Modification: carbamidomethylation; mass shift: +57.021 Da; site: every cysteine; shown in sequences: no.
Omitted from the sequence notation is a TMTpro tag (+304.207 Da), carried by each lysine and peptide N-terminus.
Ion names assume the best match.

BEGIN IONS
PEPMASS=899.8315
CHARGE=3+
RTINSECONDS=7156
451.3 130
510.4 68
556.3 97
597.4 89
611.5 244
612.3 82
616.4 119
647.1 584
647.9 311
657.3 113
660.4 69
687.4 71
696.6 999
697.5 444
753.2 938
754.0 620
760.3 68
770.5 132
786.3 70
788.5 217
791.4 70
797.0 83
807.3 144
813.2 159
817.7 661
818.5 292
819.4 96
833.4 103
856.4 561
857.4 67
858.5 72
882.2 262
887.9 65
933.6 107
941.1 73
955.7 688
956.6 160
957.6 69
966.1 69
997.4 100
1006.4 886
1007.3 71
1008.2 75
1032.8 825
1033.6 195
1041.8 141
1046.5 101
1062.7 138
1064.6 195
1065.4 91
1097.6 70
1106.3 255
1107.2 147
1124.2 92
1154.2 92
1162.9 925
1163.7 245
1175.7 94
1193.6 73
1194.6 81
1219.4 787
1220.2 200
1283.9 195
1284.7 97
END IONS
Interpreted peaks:
m/z 616.4: y5
m/z 687.4: y6
m/z 788.5: y7
m/z 1064.6: y9
m/z 1193.6: y10
m/z 660.4: b5
m/z 856.4: b7
m/z 647.1: b11++
m/z 696.6: b12++
m/z 753.2: b13++
m/z 817.7: b14++
m/z 955.7: b16++
m/z 1006.4: b17++
m/z 1041.8: b18++
m/z 1106.3: b19++
m/z 1162.9: b20++
m/z 1219.4: b21++
m/z 1283.9: b22++
m/z 770.5: y7-H2O
m/z 1175.7: y10-H2O
m/z 1032.8: b18-H2O++
m/z 857.4: b7 13C
Candidate: VGAGAPVYMAAVLEYLTAEILEL, 0.90
Molecular formula: C119[13C]7H202N24[15N]2O36S
Monoisotopic mass: 2696.4671 Da
Precursor mass error: +2.1 ppm
Intensity explained: 61%
Bond coverage: 13 of 22
Residues the ladder does not order: V1-A5, P6-V7, Y8-A11, Y15-L16

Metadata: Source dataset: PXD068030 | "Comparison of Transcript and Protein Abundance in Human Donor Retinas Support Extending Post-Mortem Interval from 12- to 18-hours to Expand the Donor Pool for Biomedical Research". The sample was prepared from Homo sapiens. The proteins were cleaved with trypsin. Measured on Orbitrap Eclipse (CID). Expect fragment mass errors of up to 0.5 m/z.